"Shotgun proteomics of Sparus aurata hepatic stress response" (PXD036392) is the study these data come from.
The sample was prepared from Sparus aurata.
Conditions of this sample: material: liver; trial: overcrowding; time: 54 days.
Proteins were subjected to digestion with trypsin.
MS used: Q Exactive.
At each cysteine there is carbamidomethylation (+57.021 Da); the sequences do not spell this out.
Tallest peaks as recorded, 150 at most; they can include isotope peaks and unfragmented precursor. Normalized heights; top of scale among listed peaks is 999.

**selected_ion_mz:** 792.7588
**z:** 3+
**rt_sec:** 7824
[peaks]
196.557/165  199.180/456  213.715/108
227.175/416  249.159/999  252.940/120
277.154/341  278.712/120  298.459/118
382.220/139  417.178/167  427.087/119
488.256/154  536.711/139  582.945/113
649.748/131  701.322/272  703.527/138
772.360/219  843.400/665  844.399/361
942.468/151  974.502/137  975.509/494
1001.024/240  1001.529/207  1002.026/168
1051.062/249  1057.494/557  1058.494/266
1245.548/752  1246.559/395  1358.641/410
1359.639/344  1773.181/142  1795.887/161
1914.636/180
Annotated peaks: 975.509 [y8], 488.256 [y8++], 1001.024 [y17++], 277.154 [b2], 249.159 [a2], 1001.529 [y17++ 13C], 1002.026 [y17++ 13C2]
Top candidate: YLVNIDGHFLTKPVDELFQK
Chance of being right: 60%
Not ruled out: none in contention
Precursor neutral mass: 2375.255 Da